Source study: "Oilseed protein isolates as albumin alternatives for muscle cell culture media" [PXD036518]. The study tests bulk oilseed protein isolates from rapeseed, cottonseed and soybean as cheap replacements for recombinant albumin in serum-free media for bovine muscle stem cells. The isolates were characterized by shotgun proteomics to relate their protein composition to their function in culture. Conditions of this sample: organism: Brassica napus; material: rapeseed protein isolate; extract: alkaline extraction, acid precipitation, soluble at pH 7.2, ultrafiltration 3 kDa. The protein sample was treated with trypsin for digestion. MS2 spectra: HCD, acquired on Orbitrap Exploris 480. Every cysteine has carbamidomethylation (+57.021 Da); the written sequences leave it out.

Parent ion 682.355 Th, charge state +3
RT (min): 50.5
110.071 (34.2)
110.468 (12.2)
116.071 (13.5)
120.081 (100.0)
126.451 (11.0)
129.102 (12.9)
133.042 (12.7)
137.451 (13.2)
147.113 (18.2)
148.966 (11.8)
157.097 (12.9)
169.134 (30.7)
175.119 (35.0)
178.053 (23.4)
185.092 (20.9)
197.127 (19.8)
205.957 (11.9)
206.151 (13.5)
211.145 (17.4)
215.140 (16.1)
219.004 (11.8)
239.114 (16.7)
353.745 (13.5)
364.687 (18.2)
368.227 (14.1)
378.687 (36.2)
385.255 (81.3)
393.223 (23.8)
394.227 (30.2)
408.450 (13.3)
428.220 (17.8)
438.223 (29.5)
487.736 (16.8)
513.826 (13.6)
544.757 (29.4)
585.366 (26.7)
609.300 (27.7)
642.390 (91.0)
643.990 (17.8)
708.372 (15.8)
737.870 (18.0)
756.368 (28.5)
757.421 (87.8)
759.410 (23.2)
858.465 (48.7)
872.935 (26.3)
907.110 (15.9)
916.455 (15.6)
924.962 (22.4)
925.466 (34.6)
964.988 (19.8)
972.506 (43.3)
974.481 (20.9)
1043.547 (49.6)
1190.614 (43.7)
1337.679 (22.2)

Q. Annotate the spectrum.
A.
120.081: Imm-F
642.390: y6
757.421: y7
385.255: y3
1043.547: y10
858.465: y8
1190.614: y11
972.506: y9
175.119: y1
925.466: y17++ isotope
110.071: Imm-H
169.134: a2
609.300: internal PSSVTH
585.366: y5
872.935: y16-NH3++
924.962: y17++
1337.679: y12
185.092: internal PS
197.127: b2
737.870: y13++
428.220: b8++
211.145: internal PL
239.114: internal TH
708.372: b7
916.455: y17-NH3++
368.227: y3-NH3
157.097: internal PS-CO

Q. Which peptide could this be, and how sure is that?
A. VPSSVTHFFANTN[Deamidated]GTVPLR (99%)